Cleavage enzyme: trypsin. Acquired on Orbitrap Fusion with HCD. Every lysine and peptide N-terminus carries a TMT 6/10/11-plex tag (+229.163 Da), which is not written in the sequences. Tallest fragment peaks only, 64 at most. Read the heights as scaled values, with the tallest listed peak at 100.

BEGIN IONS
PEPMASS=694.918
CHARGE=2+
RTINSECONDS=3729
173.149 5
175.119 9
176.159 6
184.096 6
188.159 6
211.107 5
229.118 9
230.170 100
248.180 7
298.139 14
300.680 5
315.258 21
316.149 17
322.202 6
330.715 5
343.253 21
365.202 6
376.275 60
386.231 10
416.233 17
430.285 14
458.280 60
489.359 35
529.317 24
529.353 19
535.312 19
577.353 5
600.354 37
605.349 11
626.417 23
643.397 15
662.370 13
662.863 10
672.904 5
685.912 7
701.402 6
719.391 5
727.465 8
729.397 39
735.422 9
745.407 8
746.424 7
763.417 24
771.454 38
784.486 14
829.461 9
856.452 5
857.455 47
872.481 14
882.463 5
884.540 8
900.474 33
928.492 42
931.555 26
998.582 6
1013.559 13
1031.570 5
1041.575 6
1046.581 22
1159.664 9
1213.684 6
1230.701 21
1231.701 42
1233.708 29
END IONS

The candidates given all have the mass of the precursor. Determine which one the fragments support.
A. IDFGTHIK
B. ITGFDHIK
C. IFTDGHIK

Candidate A. b and y ions with a match: 14 for A, 8 for B and 8 for C.

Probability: 0.99
Fragment annotation:
230.17 intact tag
458.28 b2
376.28 y1
489.36 y2
900.47 b6
931.56 y6
763.42 b5
626.42 y3
1046.58 y7
315.26 a1
343.25 b1
784.49 y5
430.29 a2
872.48 a6
662.37 b4
1013.56 b7
605.35 b3
735.42 a5
727.47 y4
745.41 b5-18
685.91 precursor-18^2+
882.46 b6-18
577.35 a3